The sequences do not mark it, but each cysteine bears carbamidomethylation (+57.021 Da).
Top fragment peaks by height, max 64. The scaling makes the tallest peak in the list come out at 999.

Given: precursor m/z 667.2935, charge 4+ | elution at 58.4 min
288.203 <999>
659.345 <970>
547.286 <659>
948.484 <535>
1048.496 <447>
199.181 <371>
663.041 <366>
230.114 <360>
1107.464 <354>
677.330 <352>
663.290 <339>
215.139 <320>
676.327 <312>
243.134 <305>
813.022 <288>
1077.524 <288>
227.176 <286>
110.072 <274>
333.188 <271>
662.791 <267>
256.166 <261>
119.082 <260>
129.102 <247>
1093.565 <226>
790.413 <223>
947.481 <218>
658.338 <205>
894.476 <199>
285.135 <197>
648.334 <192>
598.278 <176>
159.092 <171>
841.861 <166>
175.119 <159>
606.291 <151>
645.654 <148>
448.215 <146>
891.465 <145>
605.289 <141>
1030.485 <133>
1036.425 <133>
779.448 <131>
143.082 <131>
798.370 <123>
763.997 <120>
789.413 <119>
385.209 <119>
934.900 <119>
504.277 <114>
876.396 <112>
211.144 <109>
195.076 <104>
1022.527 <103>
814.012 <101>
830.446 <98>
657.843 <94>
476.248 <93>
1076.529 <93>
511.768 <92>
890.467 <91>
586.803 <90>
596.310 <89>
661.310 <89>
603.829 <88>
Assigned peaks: y1 = 175.119; y3 = 333.188; y4 = 448.215; y5 = 547.286; y6 = 648.334; y11++ = 598.278; y16++ = 841.861; y17++ = 934.900; y20+++ = 763.997; y21+++ = 813.022; b2 = 230.114; b5 = 661.310; b6 = 798.370; precursor-H2O++++ = 662.791; precursor-NH3++++ = 663.041; imm(H) = 110.072; imm(W) = 159.092; precursor-NH3++++ isotope = 663.290
Leading candidate: TQFHFHWGNSNDHGSEHTVDGTR
Confidence in the match: very strong
Elemental formula: C114H156N38O38
Share of listed intensity explained: 29%
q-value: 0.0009
Observed mass: 2665.145 Da
Specificity: one end was not made by the enzyme
Residues whose order the peaks leave open: T1-Q2, H4-F5, G8-D12, H13-H17, G21-T22

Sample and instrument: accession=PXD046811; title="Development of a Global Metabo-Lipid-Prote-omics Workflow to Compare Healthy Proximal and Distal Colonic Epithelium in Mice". Biological source: Mus musculus. Recorded for this sample: genotype: wild type; health: healthy. Protease used: trypsin. Note that the data were acquired on Q Exactive HF-X with HCD fragmentation.